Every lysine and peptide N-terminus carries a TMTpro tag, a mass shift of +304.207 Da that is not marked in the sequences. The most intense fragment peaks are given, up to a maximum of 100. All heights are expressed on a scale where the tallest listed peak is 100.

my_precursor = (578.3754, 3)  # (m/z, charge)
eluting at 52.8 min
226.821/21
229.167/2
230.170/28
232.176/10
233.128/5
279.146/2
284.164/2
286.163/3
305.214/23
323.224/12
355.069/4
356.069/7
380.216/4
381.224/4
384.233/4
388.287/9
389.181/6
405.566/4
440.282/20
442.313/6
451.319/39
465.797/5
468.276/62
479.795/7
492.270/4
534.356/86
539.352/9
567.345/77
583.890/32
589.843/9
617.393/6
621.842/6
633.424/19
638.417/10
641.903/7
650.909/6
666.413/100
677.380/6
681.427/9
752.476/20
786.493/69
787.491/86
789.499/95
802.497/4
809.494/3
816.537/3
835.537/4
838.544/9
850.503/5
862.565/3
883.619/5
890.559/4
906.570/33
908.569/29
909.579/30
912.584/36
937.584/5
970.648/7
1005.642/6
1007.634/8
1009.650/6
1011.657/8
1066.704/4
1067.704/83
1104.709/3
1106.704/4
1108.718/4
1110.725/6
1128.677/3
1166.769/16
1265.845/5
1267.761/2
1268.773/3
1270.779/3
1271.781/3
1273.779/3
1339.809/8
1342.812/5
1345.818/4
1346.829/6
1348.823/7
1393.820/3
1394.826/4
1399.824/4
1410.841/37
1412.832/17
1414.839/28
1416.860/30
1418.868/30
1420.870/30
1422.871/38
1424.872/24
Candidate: YVVPSKK
Chance of being right: 99%
PTMs: only the fixed ones | Elemental formula: C63[13C]21H140N12[15N]6O19 | Monoisotopic mass: 1732.1069 Da | Intensity explained: 39% | Organism: Bdellovibrio bacteriovorus | Precursor neutral mass: 1732.104 Da | Order not fixed by the main ion series: none
Fragment annotation: y1+ (451.319), y2+ (883.619), y2++ (442.313), y3+ (970.648), y4+ (1067.704), y4++ (534.356), y5+ (1166.769), y5++ (583.890), y6+ (1265.845), y6++ (633.424), b1+ (468.276), b2+ (567.345), b3+ (666.413), b5+ (850.503), b6++ (641.903), a1+ (440.282), a2+ (539.352), a3+ (638.417), internal-PSK (617.393), tag ion (305.214)

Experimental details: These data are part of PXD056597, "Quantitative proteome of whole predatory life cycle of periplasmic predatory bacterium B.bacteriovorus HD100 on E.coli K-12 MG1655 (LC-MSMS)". Sample species: Bdellovibrio bacteriovorus HD100. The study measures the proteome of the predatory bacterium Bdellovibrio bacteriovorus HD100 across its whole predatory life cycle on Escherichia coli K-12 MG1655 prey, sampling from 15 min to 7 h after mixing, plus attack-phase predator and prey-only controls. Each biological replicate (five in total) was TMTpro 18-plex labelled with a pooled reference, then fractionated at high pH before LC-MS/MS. Sample details: strain: HD100 and K-12 MG1655; material: cell pellet; genotype: wild type; medium: Ca/HEPES buffer. Digestion of the proteins employed trypsin. MS/MS acquired on Orbitrap Fusion Lumos.